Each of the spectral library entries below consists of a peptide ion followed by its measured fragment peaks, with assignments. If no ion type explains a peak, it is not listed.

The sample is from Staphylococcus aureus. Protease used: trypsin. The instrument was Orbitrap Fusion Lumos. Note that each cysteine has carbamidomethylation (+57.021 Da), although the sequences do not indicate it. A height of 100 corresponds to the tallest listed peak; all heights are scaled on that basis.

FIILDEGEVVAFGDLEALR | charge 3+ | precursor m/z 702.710
120.080 [56%] = immonium F
171.113 [4%] = internal VA
175.118 [8%] = y1
233.164 [31%] = a2
245.077 [4%] = internal DE
261.159 [12%] = b2
276.134 [6%] = internal AFG
316.111 [6%] = internal EGE
320.125 [7%] = internal FGD
359.243 [6%] = y3
374.246 [6%] = b3
488.281 [16%] = y4
601.366 [45%] = y5
716.393 [18%] = y6
773.415 [95%] = y7
917.460 [26%] = b8
920.487 [100%] = y8
991.519 [99%] = y9
1016.524 [24%] = b9
1090.584 [22%] = y10
1189.661 [11%] = y11
Reliability: 0.99